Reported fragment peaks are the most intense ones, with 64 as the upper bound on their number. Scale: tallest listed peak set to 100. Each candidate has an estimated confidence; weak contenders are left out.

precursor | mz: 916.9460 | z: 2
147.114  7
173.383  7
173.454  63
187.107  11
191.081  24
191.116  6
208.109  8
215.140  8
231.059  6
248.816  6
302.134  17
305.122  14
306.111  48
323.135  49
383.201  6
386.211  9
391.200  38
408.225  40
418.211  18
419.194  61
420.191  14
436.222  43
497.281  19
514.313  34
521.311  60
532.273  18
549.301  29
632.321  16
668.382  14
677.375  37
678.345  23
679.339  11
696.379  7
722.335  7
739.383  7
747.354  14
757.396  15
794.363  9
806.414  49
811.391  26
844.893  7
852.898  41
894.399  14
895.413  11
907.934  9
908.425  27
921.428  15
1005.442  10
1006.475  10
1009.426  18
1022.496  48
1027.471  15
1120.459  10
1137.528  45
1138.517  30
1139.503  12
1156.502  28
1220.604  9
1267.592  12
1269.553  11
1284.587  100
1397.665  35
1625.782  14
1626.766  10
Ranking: not identified
Observed mass: 1831.877 Da

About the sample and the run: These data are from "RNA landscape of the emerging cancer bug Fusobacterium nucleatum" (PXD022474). The sample derives from Fusobacterium nucleatum subsp. nucleatum ATCC 23726. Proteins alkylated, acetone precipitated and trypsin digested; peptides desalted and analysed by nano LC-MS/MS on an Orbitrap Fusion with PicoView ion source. Conditions of this sample: strain: ATCC 23726. Digest: trypsin. Measured on Orbitrap Fusion (HCD).